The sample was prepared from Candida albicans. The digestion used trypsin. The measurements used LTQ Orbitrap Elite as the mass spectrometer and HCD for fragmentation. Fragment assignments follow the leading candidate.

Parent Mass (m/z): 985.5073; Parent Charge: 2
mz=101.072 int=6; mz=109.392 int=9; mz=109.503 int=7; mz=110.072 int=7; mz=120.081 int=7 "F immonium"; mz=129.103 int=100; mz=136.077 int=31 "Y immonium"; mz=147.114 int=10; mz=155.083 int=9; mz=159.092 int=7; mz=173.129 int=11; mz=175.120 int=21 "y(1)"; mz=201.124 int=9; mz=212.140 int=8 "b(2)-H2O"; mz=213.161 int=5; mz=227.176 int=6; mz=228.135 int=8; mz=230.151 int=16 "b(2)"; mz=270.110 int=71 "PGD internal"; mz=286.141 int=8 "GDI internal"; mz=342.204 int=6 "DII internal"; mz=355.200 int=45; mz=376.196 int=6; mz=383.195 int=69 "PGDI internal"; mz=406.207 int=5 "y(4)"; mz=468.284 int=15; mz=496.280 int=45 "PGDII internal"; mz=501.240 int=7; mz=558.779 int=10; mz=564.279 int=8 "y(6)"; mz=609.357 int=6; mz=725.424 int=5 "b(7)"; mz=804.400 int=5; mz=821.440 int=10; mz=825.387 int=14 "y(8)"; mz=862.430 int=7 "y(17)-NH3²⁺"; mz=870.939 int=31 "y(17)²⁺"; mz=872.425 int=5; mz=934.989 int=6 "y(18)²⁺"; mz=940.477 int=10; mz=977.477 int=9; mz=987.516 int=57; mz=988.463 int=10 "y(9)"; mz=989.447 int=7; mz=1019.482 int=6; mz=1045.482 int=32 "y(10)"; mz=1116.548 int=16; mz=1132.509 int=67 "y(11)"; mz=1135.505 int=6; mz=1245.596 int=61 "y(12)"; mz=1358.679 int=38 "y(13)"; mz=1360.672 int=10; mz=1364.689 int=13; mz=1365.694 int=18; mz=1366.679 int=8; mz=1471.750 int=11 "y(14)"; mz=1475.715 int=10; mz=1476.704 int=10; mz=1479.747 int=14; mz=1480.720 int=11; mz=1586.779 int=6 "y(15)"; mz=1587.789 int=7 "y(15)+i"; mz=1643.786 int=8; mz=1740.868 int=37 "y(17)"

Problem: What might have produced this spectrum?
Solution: TKPGDIIISGYNFGTGSSR
Chance of being right: 0.99
Alternative assignments: n/a

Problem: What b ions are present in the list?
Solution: b2 and b7.

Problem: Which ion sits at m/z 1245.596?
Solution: Peak m/z 1245.596 -> y(12): the last 12 residues (ISGYNFGTGSSR), charge 1+.

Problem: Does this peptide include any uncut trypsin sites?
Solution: Missed sites: 0.